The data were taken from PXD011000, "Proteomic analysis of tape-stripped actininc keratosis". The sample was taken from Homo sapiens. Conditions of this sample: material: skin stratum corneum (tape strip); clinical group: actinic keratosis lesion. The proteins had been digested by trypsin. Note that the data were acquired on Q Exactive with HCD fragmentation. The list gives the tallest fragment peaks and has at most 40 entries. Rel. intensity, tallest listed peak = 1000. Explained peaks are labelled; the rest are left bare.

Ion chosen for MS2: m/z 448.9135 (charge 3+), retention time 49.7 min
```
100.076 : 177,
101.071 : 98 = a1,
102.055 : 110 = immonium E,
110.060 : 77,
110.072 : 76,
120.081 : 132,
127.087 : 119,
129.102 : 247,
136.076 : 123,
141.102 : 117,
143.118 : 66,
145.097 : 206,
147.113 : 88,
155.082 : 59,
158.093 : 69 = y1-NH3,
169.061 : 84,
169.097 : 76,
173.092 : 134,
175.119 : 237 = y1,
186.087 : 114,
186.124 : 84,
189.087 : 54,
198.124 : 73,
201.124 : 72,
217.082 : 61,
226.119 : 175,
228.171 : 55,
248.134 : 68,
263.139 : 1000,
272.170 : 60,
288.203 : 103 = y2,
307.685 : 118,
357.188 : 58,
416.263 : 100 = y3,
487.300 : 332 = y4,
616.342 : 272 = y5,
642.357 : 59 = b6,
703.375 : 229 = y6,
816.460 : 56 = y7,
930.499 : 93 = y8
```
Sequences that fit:
  [Carbamidomethyl]-ATGKNLSEAQLR	50%
  ATGK[Carbamidomethyl]NLSEAQLR	20%
Neutral mass: 1343.719 Da